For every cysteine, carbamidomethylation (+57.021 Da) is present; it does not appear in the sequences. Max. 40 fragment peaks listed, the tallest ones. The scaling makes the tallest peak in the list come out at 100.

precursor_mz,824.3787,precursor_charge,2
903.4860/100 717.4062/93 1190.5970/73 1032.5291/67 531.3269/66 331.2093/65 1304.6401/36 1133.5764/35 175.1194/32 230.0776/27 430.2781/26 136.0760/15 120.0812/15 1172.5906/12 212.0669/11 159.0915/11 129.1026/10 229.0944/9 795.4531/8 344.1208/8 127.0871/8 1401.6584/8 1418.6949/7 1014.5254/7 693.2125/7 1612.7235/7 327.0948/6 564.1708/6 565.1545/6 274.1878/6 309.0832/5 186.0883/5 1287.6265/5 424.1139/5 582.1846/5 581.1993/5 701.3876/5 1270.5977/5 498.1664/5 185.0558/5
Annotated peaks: y1 +R 175.1194; y2 +V 274.1878; y3 +G 331.2093; y4 +V 430.2781; y5 +T 531.3269; y6 +W 717.4062; y7 +W 903.4860; y8 +E 1032.5291; y9 +T 1133.5764; y10 +G 1190.5970; y11 +N 1304.6401; y12 +N 1418.6949; b2 +DN 230.0776; b3 +N 344.1208; y8-H2O 1014.5254; y10-H2O 1172.5906; y12-NH3 1401.6584; b2-H2O 212.0669; b3-NH3 327.0948; int NN 229.0944; imm W 159.0915
Hits:
  DNNNGTEWWTVGVR | high, 99%
Modifications: none; Formula: C71H102N22O24; Matched intensity: 84%; Observed mass: 1646.743 Da

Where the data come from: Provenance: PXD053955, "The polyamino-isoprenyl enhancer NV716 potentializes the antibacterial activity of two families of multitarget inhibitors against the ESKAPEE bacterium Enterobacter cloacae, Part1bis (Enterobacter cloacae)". The origin of the sample is Enterobacter cloacae. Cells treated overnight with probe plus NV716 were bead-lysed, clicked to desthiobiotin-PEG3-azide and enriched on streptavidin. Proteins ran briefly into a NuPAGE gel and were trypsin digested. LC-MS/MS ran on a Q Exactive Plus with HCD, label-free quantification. Proteins were proteolysed with trypsin. Acquisition was done on Q Exactive Plus. Where isotope peaks gave a fragment's charge, it was converted to its singly charged m/z.